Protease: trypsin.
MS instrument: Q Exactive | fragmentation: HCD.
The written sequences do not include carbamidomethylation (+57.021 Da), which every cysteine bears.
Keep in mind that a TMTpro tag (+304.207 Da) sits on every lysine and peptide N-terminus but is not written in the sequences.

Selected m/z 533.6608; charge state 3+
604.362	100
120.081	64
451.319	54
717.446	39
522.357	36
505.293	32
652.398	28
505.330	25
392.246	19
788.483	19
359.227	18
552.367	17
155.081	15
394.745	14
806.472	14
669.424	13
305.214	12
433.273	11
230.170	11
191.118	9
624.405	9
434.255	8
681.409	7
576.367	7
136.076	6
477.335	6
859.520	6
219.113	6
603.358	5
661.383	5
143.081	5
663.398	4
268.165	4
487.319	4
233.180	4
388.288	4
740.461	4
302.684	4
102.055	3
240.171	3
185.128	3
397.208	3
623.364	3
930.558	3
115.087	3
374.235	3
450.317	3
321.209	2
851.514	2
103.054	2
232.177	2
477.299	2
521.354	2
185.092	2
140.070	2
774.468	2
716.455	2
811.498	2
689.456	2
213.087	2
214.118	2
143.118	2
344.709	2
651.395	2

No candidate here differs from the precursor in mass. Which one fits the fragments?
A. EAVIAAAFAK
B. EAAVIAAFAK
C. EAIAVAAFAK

A. b and y ions that find a matching peak: 12 for A, 10 for B and 10 for C.

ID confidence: 90%
Matched peaks: y1 451.319; y2 522.357; y3 669.424; y4 740.461; y5 811.498; b1 434.255; b2 505.293; b3 604.362; b4 717.446; b5 788.483; b6 859.520; b7 930.558; y2-NH3 505.330; y3-NH3 652.398; a2 477.299; a3 576.367; internal-AA-CO 115.087; internal-AA 143.081; internal-IA 185.128; internal-AF-CO 191.118; internal-AAA 214.118; internal-AF 219.113; imm E 102.055; imm F 120.081; whole tag 305.214